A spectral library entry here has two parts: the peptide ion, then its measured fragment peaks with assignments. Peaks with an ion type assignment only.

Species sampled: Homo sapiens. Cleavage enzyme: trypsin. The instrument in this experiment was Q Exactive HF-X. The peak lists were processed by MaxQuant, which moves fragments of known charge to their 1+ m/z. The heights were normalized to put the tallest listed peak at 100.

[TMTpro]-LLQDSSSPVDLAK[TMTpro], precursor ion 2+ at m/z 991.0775
305.214/59 <whole tag>
312.156/10 <internal PVD>
390.304/36 <a1>
418.299/100 <b1>
451.321/82 <y1>
522.358/40 <y2>
531.384/38 <b2>
631.447/7 <a3>
635.442/48 <y3>
659.442/31 <b3>
750.469/21 <y4>
774.470/52 <b4>
861.501/15 <b5>
930.521/7 <b6-H2O>
946.592/51 <y6>
948.535/16 <b6>
1007.569/8 <a7>
1017.554/17 <b7-H2O>
1033.624/14 <y7>
1035.567/31 <b7>
1120.655/8 <y8>
1207.689/19 <y9>
1231.690/7 <b9>
1322.712/9 <y10>
1346.715/36 <b10>
1450.770/8 <y11>
1459.800/11 <b11>
1530.831/8 <b12>
1563.855/7 <y12>
1981.152/53 <precursor>
Probability correct: 99%